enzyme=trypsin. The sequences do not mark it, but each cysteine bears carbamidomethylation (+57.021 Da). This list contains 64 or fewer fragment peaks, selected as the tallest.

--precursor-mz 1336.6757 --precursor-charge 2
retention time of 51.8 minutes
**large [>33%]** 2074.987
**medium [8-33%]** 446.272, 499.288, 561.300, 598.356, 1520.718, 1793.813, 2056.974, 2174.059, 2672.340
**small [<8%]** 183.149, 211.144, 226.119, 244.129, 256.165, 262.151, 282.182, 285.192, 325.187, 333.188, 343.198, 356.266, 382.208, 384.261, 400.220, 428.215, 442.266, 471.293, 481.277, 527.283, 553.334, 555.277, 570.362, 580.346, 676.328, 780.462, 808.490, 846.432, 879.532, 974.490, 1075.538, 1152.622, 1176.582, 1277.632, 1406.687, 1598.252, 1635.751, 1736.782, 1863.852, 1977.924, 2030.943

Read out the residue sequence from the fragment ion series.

Precursor: m/z 1336.6757; charge: 2+; neutral mass: 2671.337 Da.

Take water plus a proton (19.018) as the start and read the y series from the C-terminus:
y2 262.151: +243.133 = a gap, perhaps D + K, or R + S
y3 333.188: +71.037 = A
y4 446.272: +113.084 = L/I
y5 561.300: +115.028 = D
y6 676.328: +115.028 = D
y8 846.432: +170.104 = a gap, perhaps A + V, or G + L/I
y9 974.490: +128.058 = Q
y10 1075.538: +101.048 = T
y11 1176.582: +101.044 = T
y12 1277.632: +101.050 = T
y13 1406.687: +129.055 = E
y14 1520.718: +114.031 = N
y15 1635.751: +115.033 = D
y16 1736.782: +101.031 = T
y17 1793.813: +57.031 = G
y19 1977.924: +184.111 = a gap, perhaps A + L/I
y20 2074.987: +97.063 = P
y21 2174.059: +99.072 = V
From the end of the y ladder to the whole peptide (MH+): 498.29 = a gap, not read here

b series, N-terminal end first, starting from the mass of a proton (1.007):
b? 343.198: +342.191 = a gap, perhaps R + W
b? 400.220: +57.022 = G
b? 499.288: +99.068 = V
b? 598.356: +99.068 = V
b? 808.490: +210.134 = a gap, perhaps L/I + P
b? 879.532: +71.042 = A
b? 1152.622: +273.090 = a gap, not read here

From b 808.490, y 1977.924 and the neutral mass: 113.06 = L/I

The steps fix {342.191}GVVPLAGTDNETTTQ{170.104}DDLA{243.133}, where a mass stands for residues that they leave open. L is written for L/I.

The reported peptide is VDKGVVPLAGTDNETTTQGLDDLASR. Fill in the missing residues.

Gap 342.191 -> VDK (342.190)
Gap 170.104 -> GL (170.106)
Gap 243.133 -> SR (243.133)
Total: 2671.330 Da calculated, 2671.337 Da from the precursor.

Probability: 0.99
Interpreted peaks: y2+ = 262.15, y3+ = 333.19, y4+ = 446.27, y5+ = 561.30, y6+ = 676.33, y8+ = 846.43, y9+ = 974.49, y10+ = 1075.54, y11+ = 1176.58, y12+ = 1277.63, y13+ = 1406.69, y14+ = 1520.72, y15+ = 1635.75, y16+ = 1736.78, y17+ = 1793.81, y19+ = 1977.92, y20+ = 2074.99, y21+ = 2174.06, b3+ = 343.20, b4+ = 400.22, b5+ = 499.29, b6+ = 598.36, b8+ = 808.49, b9+ = 879.53, b12+ = 1152.62, y20-H2O+ = 2056.97, b3-H2O+ = 325.19, b4-H2O+ = 382.21, b5-H2O+ = 481.28, b6-H2O+ = 580.35, a5+ = 471.29, a6+ = 570.36, prec+ = 2672.34, internal PL-CO = 183.15, internal PL = 211.14, internal DK = 244.13, internal GVV = 256.17, internal PLA = 282.18, internal KGV = 285.19, internal KGVV = 384.26, internal PLAGTD = 555.28